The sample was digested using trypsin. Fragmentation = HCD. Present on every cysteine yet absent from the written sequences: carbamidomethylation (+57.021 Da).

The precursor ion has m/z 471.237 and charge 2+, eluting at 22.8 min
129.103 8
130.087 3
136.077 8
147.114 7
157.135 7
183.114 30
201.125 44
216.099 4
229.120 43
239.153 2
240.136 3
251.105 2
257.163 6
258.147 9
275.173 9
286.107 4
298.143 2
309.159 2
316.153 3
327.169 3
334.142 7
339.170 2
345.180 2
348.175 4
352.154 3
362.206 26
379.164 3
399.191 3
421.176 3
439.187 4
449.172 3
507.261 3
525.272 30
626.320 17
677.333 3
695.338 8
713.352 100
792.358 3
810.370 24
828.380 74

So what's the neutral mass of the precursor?
(m/z − 1.00728) × 2 = 940.459 Da.

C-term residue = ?
K = lysine.

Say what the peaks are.
y(1) +K = 147.114, y(2) +Q = 275.173, y(3) +S = 362.206, y(4) +Y = 525.272, y(5) +T = 626.320, y(6) +S = 713.352, y(7) +D = 828.380, b(2) +LD = 229.120, b(3) +S = 316.153, y(1)-H2O = 129.103, y(1)-NH3 = 130.087, y(2)-H2O = 257.163, y(2)-NH3 = 258.147, y(3)-NH3 = 345.180, y(4)-H2O = 507.261, y(6)-H2O = 695.338, y(6)-H2O 2+ = 348.175, y(7)-H2O = 810.370, b(3)-H2O = 298.143, b(4)-H2O = 399.191, a(2) = 201.125, SQ internal = 216.099, YS internal = 251.105, STY-H2O internal = 334.142, STY internal = 352.154, YSQ internal = 379.164, STYS internal = 439.187, imm(Y) = 136.077

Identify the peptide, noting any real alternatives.
LDSTYSQK
Estimated probability: 0.99

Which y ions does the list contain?
y1, y2, y3, y4, y5, y6 and y7.

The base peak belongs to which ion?
m/z 713.352 represents y(6), namely the last 6 residues (STYSQK), charge 1+.